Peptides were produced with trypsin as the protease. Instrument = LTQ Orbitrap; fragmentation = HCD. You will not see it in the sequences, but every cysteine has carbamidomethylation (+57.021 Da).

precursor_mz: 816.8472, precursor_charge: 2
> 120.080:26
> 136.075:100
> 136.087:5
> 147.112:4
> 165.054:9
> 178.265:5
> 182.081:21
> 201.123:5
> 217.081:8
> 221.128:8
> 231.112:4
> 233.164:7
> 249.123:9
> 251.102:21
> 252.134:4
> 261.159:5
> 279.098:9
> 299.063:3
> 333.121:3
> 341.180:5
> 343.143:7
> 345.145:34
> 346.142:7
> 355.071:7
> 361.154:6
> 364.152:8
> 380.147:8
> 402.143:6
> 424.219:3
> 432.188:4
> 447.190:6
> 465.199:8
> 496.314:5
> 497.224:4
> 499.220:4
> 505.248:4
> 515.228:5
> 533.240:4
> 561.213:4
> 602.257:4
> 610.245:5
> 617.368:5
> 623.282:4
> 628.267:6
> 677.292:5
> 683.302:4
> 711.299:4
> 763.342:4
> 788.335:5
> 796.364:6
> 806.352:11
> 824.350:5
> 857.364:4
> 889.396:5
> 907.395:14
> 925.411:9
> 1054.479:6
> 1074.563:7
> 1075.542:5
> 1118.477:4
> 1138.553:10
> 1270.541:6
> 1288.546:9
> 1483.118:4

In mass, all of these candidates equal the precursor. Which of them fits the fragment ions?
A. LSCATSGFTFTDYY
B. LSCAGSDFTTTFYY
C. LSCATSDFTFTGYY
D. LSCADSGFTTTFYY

Which one? A, LSCATSGFTFTDYY.

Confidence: secure, 99%
Assignments:
- 182.081: y1
- 345.145: y2
- 561.213: y4
- 201.123: b2
- 361.154: b3
- 432.188: b4
- 533.240: b5
- 677.292: b7
- 824.350: b8
- 925.411: b9
- 1288.546: b12
- 343.143: b3-H2O
- 515.228: b5-H2O
- 602.257: b6-H2O
- 806.352: b8-H2O
- 907.395: b9-H2O
- 1054.479: b10-H2O
- 1270.541: b12-H2O
- 796.364: a8
- 217.081: internal-TD
- 221.128: internal-FT-CO
- 231.112: internal-FT-H2O
- 249.123: internal-FT
- 251.102: internal-DY-CO
- 279.098: internal-DY
- 333.121: internal-CAT
- 346.142: internal-FTD-H2O
- 364.152: internal-FTD
- 380.147: internal-TDY
- 465.199: internal-TFTD
- 120.080: imm. F
- 136.075: imm. Y